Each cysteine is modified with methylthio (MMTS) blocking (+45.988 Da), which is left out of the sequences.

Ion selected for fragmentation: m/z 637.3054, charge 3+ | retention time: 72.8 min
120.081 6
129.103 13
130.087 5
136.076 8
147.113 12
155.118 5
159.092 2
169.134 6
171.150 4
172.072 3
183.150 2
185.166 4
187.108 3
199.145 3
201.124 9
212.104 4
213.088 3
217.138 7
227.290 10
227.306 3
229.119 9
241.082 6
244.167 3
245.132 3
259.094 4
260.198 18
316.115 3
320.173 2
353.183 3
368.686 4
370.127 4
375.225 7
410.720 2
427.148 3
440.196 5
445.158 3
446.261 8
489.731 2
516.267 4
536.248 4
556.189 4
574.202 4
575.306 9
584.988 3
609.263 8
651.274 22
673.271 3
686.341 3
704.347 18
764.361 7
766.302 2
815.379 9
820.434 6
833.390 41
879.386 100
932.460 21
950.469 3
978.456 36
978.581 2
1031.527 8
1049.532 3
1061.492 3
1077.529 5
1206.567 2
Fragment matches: 129.103 = y1-H2O | 130.087 = y1-NH3 | 136.076 = imm(Y) | 147.113 = y1 | 171.150 = VV-CO internal | 199.145 = VV internal | 201.124 = DL-CO internal | 229.119 = DL internal | 241.082 = EE-H2O internal | 259.094 = EE internal | 260.198 = y2 | 316.115 = EAD internal | 320.173 = b2 | 375.225 = y3 | 440.196 = b7++ | 445.158 = EEAD internal | 446.261 = y4 | 489.731 = b8++ | 516.267 = y9++ | 536.248 = b4 | 575.306 = y5 | 651.274 = b5 | 686.341 = y6-H2O | 704.347 = y6 | 764.361 = b6 | 815.379 = y7-H2O | 833.390 = y7 | 879.386 = b7 | 932.460 = y8 | 978.456 = b8 | 1031.527 = y9 | 1049.532 = a9 | 1077.529 = b9 | 1206.567 = b10
Best candidate: YRSEDLDVVEEEADLK, firm, 99%
Modifications: none
Chemical formula: C81H128N20O33
Calculated mass: 1908.8953 Da
Precursor mass error: -0.5 ppm
Share of listed intensity explained: 78%
Cleavages seen: 13 of 15
Observed mass: 1908.894 Da

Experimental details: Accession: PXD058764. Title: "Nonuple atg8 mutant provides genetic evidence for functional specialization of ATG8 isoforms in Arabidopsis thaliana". The sample material stems from Arabidopsis thaliana. Recorded for this sample: strain: Col-0; material: seedlings, 7-day-old; extract: streptavidin pull-down of biotinylated proteins, on-bead trypsin digest. Proteins were cut into peptides with trypsin. Spectra were acquired by HCD fragmentation; the instrument was Orbitrap Exploris 480.